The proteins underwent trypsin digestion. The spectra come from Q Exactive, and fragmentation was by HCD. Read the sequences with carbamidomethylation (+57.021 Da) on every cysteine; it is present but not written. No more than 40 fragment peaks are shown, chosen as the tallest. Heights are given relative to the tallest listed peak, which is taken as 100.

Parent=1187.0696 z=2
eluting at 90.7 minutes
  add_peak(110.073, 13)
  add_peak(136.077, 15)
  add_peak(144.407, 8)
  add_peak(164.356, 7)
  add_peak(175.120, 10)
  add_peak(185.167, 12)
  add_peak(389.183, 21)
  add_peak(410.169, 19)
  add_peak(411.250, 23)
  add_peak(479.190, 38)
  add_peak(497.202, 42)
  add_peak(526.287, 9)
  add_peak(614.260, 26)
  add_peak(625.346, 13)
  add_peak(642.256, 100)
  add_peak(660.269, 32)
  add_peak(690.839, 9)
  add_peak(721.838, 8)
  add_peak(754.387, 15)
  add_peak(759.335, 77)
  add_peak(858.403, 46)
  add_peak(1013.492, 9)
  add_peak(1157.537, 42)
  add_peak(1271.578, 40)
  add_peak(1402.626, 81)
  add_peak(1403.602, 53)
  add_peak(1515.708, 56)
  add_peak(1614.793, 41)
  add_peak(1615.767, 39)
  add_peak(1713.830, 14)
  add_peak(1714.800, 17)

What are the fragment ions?
m/z 110.073: H immonium
m/z 136.077: Y immonium
m/z 175.120: y1+
m/z 410.169: b4+
m/z 411.250: y3+
m/z 479.190: b5-H2O+
m/z 497.202: b5+
m/z 625.346: y5+
m/z 642.256: b6-H2O+
m/z 660.269: b6+
m/z 754.387: y6+
m/z 759.335: b7+
m/z 858.403: b8+
m/z 1013.492: y8+
m/z 1157.537: y10+
m/z 1271.578: y11+
m/z 1402.626: y12+
m/z 1515.708: y13+
m/z 1614.793: y14+
m/z 1713.830: y15+

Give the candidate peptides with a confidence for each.
(-17.03)-QSPNSYVVIMNGSCVEVDVHR (prob. 90%)

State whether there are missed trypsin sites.
No, none.